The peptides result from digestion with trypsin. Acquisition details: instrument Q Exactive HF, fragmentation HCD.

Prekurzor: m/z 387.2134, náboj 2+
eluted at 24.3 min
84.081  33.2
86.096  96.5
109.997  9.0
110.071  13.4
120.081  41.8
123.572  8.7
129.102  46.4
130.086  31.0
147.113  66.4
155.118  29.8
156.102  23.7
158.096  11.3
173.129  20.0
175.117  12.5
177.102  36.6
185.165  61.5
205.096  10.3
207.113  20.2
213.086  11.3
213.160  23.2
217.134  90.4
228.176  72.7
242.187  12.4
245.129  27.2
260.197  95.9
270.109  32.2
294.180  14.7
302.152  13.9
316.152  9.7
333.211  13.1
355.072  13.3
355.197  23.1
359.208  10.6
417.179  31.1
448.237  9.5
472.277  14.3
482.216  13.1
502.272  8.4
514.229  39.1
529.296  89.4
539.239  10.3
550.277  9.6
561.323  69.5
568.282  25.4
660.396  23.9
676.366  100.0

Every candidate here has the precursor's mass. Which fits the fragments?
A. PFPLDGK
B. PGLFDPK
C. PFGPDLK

Option C: PFGPDLK.

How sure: 98%
Labelled peaks:
* 84.081 = immonium K-NH3
* 86.096 = immonium L/I
* 120.081 = immonium F
* 129.102 = y1-H2O
* 130.086 = y1-NH3
* 147.113 = y1
* 177.102 = internal-FG-CO
* 205.096 = internal-FG
* 213.086 = internal-PD
* 217.134 = a2
* 242.187 = y2-H2O
* 245.129 = b2
* 260.197 = y2
* 270.109 = internal-GPD
* 302.152 = b3
* 417.179 = internal-FGPD
* 472.277 = y4
* 514.229 = b5
* 529.296 = y5
* 676.366 = y6